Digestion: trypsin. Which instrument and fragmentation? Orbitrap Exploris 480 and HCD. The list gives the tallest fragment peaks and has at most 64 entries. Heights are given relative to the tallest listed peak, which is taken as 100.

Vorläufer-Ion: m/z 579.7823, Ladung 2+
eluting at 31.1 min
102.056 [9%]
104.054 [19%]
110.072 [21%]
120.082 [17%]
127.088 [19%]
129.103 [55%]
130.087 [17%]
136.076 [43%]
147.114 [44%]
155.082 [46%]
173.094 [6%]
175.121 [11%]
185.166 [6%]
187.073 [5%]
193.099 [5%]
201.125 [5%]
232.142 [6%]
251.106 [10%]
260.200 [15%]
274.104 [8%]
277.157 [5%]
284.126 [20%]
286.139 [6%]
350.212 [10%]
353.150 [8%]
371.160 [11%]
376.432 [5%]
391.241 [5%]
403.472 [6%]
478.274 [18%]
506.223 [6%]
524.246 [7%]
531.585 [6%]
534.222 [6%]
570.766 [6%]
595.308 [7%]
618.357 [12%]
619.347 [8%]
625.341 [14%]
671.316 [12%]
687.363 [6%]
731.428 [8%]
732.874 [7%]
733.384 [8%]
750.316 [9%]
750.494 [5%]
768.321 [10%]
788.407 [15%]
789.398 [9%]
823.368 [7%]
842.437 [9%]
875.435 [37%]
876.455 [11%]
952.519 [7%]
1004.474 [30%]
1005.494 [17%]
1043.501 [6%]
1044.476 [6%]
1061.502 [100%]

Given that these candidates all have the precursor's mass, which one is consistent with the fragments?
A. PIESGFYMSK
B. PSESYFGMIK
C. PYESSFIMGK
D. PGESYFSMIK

Pick D, PGESYFSMIK. Matches among the b and y ions: 2 for A, 5 for B, 2 for C and 14 for D.

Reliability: 99%
Fragment annotation: 102.056 imm E, 104.054 imm M, 120.082 imm F, 127.088 a2, 129.103 y1-H2O, 130.087 y1-NH3, 136.076 imm Y, 147.114 y1, 155.082 b2, 187.073 internal GE, 251.106 internal SY, 260.200 y2, 274.104 internal GES, 284.126 b3, 353.150 b4-H2O, 371.160 b4, 391.241 y3, 478.274 y4, 534.222 b5, 570.766 precursor-H2O 2+, 625.341 y5, 750.316 b7-H2O, 768.321 b7, 788.407 y6, 875.435 y7, 1004.474 y8, 1043.501 y9-H2O, 1044.476 y9-NH3, 1061.502 y9